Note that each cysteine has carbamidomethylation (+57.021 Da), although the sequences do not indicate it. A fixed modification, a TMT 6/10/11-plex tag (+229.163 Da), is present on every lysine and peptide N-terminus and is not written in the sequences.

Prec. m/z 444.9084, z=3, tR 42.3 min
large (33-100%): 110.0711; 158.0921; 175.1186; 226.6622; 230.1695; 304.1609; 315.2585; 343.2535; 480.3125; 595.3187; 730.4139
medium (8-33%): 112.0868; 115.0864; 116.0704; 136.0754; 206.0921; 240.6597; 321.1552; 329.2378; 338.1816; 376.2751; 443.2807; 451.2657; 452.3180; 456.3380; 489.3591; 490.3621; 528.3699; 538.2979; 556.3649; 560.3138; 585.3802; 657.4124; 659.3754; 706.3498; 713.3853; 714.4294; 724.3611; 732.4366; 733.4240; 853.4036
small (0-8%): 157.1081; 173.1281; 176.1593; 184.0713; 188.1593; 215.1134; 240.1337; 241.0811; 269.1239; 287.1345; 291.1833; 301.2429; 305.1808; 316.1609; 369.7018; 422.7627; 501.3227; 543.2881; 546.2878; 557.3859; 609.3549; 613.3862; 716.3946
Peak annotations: imm(H) at 110.07 | b1 at 343.25 | y1 at 175.12 | cleaved tag at 230.17 | a1 at 315.26 | b2 at 480.31 | y5 at 595.32 | y1-NH3 at 158.09 | b2++ at 240.66 | imm(Y) at 136.08 | y2-NH3 at 321.16 | y2 at 338.18 | y6 at 724.36 | imm(R-NH3) at 112.09 | a2 at 452.32 | y4 at 538.30 | y3 at 451.27 | y6-H2O at 706.35 | y7 at 853.40 | b3++ at 305.18 | y1-H2O at 157.11 | b4++ at 369.70 | b3 at 609.35
Plausible peptides:
* LHEEGSIYR (99%)
Calculated mass: 1331.7037 Da | Intensity explained: 57% | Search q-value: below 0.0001 | Residues whose order the peaks leave open: none

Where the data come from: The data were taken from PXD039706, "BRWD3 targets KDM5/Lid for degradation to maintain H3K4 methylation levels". The sample was prepared from Drosophila melanogaster. Conditions of this sample: material: embryos; time: 18-24 h after egg laying; extract: anti-HA immunoprecipitation; mixed conditions: BRWD3-HA IP and Oregon-R control IP, 3 replicates each. The protein sample was treated with trypsin for digestion. Instrument used: Orbitrap Fusion. Fragmentation used: HCD.